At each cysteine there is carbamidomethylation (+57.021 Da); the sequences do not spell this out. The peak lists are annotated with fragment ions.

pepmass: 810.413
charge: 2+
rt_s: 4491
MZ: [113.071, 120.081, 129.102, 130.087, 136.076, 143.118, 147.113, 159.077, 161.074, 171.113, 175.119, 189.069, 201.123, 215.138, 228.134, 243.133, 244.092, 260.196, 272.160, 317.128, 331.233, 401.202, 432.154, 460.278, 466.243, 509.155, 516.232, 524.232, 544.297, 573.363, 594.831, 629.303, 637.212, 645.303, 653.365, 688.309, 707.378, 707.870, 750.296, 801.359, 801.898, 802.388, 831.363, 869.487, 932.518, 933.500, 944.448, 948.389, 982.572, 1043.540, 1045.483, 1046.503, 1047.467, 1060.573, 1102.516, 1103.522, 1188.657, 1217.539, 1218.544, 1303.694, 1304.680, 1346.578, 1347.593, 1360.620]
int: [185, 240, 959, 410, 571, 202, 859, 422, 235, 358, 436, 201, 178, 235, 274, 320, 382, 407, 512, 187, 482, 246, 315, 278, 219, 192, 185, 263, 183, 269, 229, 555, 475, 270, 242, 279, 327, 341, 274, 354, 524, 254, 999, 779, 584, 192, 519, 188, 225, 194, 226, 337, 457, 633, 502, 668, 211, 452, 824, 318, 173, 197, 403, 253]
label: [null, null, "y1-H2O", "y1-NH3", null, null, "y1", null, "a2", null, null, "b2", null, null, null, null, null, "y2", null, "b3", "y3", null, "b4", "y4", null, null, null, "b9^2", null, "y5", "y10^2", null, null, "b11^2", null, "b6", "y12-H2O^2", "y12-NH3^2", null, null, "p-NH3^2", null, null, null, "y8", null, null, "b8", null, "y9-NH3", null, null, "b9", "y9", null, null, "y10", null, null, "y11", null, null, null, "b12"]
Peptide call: GMQDKQMEVLEAIK
Conf.: very strong
Formula: C68H118N18O23S2
Explained intensity: 41%
Backbone bonds with an ion: 11 of 13
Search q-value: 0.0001
Order taken from the database: G1-M2, M7-E8

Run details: The sample was digested using trypsin.